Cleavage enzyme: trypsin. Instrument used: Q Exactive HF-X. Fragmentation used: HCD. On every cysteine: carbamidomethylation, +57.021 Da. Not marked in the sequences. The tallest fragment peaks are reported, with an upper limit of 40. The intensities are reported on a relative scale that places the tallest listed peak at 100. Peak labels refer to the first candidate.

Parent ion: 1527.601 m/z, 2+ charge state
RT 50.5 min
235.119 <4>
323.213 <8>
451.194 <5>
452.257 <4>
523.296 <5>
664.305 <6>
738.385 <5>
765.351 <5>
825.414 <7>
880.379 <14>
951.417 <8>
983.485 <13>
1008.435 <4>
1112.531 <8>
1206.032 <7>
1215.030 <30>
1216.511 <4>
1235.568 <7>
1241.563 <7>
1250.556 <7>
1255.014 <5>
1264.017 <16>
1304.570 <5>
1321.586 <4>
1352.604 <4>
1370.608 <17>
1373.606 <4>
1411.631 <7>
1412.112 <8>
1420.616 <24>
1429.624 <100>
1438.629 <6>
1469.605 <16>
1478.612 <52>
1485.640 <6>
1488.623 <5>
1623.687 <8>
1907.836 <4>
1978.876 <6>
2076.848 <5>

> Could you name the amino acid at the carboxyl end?
It is arginine (R).

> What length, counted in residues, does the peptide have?
It has 30 residues.

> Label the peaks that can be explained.
y3+	323.213
y4+	452.257
y5+	523.296
y7+	738.385
y8+	825.414
y10+	983.485
y11+	1112.531
y12+	1241.563
y13+	1370.608
y14+	1485.640
b7+	664.305
b8+	765.351
b9+	880.379
b10+	951.417
b11+	1008.435
b14+	1235.568
y13-H2O+	1352.604
y21-H3PO4+	2076.848
y25-H3PO4++	1264.017
prec-H3PO4++	1478.612
PH internal	235.119
PHTD internal	451.194

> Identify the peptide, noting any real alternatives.
SEAAAPHTDAGGGLS(ph)S(ph)DEEEGTSSQAEAAR(+6)
Probability correct: 99%

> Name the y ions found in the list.
y3, y4, y5, y7, y8, y10, y11, y12, y13 and y14.

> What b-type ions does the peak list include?
b7, b8, b9, b10, b11 and b14.

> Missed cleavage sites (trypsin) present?
Zero missed sites.

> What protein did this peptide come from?
DNA repair protein complementing XP-C cells (XPC, Q01831), residues 869 to 898.